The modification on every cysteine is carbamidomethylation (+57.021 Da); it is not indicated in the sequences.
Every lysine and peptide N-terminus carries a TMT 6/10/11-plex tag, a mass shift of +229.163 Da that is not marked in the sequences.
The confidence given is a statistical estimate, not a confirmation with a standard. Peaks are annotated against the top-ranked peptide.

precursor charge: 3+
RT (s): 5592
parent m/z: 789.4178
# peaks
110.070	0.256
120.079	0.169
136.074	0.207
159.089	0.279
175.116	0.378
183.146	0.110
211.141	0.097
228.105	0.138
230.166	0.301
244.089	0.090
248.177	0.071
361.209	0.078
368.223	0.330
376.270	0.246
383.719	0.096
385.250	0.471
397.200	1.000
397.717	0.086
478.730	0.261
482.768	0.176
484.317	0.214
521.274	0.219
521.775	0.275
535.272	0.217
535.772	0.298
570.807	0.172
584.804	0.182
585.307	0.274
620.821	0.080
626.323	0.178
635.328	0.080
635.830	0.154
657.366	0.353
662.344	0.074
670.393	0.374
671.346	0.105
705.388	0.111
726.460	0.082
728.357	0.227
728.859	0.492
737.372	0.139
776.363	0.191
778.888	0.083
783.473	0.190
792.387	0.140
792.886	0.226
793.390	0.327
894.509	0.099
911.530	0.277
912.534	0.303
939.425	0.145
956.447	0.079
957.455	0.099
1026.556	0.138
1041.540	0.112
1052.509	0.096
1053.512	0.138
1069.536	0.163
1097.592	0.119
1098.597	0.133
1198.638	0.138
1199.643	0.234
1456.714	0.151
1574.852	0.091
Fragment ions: 175.116 is y1 +R, 385.250 is y3 +PL, 484.317 is y4 +V, 670.393 is y5 +W, 783.473 is y6 +L, 911.530 is y7 +Q, 1026.556 is y8 +D, 1097.592 is y9 +A, 1198.638 is y10 +T, 793.390 is b4, 397.200 is b4++, 956.447 is b5 +Y, 478.730 is b5++, 1069.536 is b6 +L, 535.272 is b6++, 584.804 is b7++ +V, 635.328 is b8++ +T, 728.357 is b10++ +AD, 792.387 is b11++ +Q, 368.223 is y3-NH3, 894.509 is y7-NH3, 776.363 is b4-NH3, 939.425 is b5-NH3, 1052.509 is b6-NH3, 626.323 is b8-H2O++, 1041.540 is a6, 183.146 is int PL-CO, 211.141 is int PL, 244.089 is int DQ, 136.074 is Imm-Y, 159.089 is Imm-W, 230.166 is cleaved tag, 792.886 is b11++ iso1, 912.534 is y7 iso1, 1098.597 is y9 iso1
Candidate: YREDYLVTADQLWVPLR
Confidence: 0.99
Could also be: none found
Mods: only the fixed ones
Elemental formula: C107[13C]4H169N26[15N]O30
Calculated monoisotopic mass: 2365.2633 Da
Bond coverage: 12 of 16
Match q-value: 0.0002
Protein match: Serine/threonine-protein kinase LMTK1 (Aatk, Q80YE4)
Taxon: Mus musculus
Measured neutral mass: 2365.232 Da

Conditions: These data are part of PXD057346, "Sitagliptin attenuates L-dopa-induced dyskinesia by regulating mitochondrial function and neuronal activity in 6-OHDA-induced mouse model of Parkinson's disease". Organism(s): Mus musculus. Sample conditions: run type: fraction series; material: striatum; mixed conditions: vehicle + L-dopa and sitagliptin + L-dopa; fraction: fraction 07. Protease for the digest: trypsin. The spectra come from Orbitrap Exploris 240, and fragmentation was by HCD.